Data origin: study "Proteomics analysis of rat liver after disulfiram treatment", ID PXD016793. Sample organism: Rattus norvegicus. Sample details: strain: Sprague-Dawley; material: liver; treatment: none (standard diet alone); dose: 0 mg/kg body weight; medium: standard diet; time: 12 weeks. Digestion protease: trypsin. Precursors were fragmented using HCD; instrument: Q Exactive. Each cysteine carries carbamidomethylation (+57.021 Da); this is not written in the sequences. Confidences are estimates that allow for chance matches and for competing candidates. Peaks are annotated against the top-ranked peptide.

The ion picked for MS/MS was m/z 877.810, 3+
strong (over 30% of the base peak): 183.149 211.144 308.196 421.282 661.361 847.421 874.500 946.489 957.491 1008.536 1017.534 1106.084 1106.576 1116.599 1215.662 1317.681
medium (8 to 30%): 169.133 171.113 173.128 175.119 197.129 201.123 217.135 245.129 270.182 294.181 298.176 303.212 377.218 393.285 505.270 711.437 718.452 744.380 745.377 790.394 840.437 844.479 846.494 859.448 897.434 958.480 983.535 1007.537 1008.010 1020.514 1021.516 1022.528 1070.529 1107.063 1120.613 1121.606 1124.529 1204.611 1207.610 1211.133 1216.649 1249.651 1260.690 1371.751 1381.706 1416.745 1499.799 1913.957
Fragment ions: int PV-CO (169.133); int VA (171.113); int VT-CO (173.128); a2 (183.149); int PV (197.129); int VT (201.123); b2 (211.144); int VVA (270.182); int PVT (298.176); y2 (303.212); b3 (308.196); a4 (393.285); b4 (421.282); y4 (505.270); y6 (661.361); b7 (718.452); y7 (790.394); y8 (847.421); y9 (946.489); y20++ (957.491); y21++ (1008.010); y10 (1017.534); y23++ (1106.084); y23++ M+1 (1106.576); y11 (1116.599); y25++ (1211.133); y12 (1215.662); b13 (1260.690); b14 (1317.681); y14 (1371.751); b15 (1416.745); y16 (1499.799); y20 (1913.957)
Peptide: LPPLPVTPGMEGAGVVVAVGEGVSDRK
How sure: 99%
Close rivals: none in contention
Modifications: none | Share of listed intensity explained: 65% | Bond coverage: 17 of 26 | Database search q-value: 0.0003 | Protein: Synaptic vesicle membrane protein VAT-1 homolog (Vat1, Q3MIE4) | Taxon: Rattus norvegicus